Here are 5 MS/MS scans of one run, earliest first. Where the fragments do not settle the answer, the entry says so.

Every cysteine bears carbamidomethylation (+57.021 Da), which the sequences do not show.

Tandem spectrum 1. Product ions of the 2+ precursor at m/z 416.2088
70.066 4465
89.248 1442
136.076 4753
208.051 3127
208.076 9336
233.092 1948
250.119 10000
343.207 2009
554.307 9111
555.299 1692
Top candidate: NYPNPAR
Probability correct: 85%
Other contenders: other, probability 15%
Labelled peaks:
a2: 250.119
y5: 554.307
imm Y: 136.076
imm P: 70.066
y3: 343.207

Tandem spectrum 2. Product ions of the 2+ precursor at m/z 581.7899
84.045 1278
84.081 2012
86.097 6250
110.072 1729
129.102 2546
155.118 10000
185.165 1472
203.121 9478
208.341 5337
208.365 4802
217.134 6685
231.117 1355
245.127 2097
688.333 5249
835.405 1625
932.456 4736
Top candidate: VMPFFEQHK
Probability correct: 90%
Labelled peaks:
a2: 203.121
y5: 688.333
y7: 932.456
y1-H2O: 129.102
imm K-NH3: 84.081
imm H: 110.072
y6: 835.405
b2: 231.117
imm E-H2O: 84.045

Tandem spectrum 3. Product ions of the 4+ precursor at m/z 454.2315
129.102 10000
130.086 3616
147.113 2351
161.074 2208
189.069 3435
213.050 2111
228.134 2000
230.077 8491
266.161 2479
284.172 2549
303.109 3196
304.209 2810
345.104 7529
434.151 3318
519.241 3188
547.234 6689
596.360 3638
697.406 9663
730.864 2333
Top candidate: MGMNIINDDITGRVHK
Probability correct: 90%
Labelled peaks:
y1-H2O: 129.102
y6: 697.406
int(ND): 230.077
int(NDD): 345.104
b5: 547.234
y5: 596.360
y1-NH3: 130.086
b2: 189.069
b4: 434.151
int(GMN): 303.109
a5: 519.241
y2: 284.172
y2-H2O: 266.161
y1: 147.113
a2: 161.074
int(NI): 228.134

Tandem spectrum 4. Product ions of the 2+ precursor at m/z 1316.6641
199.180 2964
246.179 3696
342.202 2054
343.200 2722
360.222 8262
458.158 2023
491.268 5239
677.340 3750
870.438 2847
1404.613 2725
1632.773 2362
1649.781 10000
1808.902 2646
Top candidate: ILDATNNQLPQDRESLFWMNVK
Probability correct: 90%
Labelled peaks:
y13: 1649.781
y3: 360.222
y4: 491.268
y5: 677.340
y2: 246.179
a2: 199.180
b8: 870.438
y3-NH3: 343.200
b16: 1808.902
y13-NH3: 1632.773
b3: 342.202

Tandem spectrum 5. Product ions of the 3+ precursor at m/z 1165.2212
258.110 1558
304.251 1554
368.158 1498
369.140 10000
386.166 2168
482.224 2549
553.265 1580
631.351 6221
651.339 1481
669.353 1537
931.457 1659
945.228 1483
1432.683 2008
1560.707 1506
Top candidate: QEQLAVTNNDENSTYLIQSWVENADGVKDGR
Probability correct: 60%
Other contenders: other, probability 40%
Labelled peaks:
b3-NH3: 369.140
y6: 631.351
b4-NH3: 482.224
b3: 386.166
y13: 1432.683
y9: 931.457
b5-NH3: 553.265
b2: 258.110
b6: 669.353
b3-H2O: 368.158
b6-H2O: 651.339

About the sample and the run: enzyme=trypsin. Spectra were acquired on Q Exactive.